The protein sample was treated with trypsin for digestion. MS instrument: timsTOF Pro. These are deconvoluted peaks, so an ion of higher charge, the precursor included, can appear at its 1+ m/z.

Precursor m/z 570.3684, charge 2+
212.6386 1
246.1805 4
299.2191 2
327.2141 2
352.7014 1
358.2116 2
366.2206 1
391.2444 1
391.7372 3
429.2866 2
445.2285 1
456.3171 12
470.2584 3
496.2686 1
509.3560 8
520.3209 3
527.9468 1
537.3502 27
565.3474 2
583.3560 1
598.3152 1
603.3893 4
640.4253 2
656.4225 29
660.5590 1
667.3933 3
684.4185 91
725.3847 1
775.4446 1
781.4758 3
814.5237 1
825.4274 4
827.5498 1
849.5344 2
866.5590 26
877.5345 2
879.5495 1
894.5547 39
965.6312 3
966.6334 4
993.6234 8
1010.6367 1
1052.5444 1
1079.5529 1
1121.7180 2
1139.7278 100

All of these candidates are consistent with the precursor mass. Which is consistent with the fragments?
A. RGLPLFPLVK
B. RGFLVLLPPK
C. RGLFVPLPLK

Option A.

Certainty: 99%
Assignments: y2 246.18, a3 299.22, b3 327.21, PLF internal 358.21, y4 456.32, a5 509.36, b5-NH3 520.32, b5 537.35, y5 603.39, a6 656.42, b6-NH3 667.39, b6 684.42, b7 781.48, a8 866.56, b8-NH3 877.53, b8 894.55, a9 965.63, b9 993.62, prec 1139.73